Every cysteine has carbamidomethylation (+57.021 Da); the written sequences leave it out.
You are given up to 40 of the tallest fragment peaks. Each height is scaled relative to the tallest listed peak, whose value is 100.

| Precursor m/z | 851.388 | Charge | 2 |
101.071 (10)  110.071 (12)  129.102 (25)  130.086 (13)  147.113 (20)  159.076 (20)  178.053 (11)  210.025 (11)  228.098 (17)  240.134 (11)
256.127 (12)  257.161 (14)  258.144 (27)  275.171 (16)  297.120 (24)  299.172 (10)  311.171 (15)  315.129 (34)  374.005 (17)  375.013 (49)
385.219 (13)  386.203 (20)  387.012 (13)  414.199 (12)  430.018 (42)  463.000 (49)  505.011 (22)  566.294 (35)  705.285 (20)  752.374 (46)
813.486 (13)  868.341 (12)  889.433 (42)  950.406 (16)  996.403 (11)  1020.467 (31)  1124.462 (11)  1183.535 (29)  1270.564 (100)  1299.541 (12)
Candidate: ASSSVSYMHWYQQK
Est. probability: 0.99
PTMs: none; Monoisotopic mass: 1700.7617 Da; Backbone bonds with an ion: 10 of 13; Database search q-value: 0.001; Specificity: one end was not made by the enzyme
Identified fragments: 147.113: y1; 275.171: y2; 566.294: y4; 752.374: y5; 889.433: y6; 1020.467: y7; 1183.535: y8; 1270.564: y9; 159.076: b2; 950.406: b9; 1299.541: b11; 129.102: y1-H2O; 130.086: y1-NH3; 257.161: y2-H2O; 258.144: y2-NH3; 385.219: y3-H2O; 386.203: y3-NH3; 228.098: b3-H2O; 315.129: b4-H2O; 414.199: b5-H2O; 101.071: Imm-Q; 110.071: Imm-H

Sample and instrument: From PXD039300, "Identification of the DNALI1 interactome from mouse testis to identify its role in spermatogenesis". Organism: Mus musculus. Conditions of this sample: material: testis; genotype: wild type; treatment: anti-DNALI1 immunoprecipitation; extract: anti-DNALI1 immunoprecipitate; method: Orbitrap Fusion HCD DDA. Cleavage enzyme: trypsin. Fragment peaks have been charge-reduced to 1+ wherever their charge could be determined.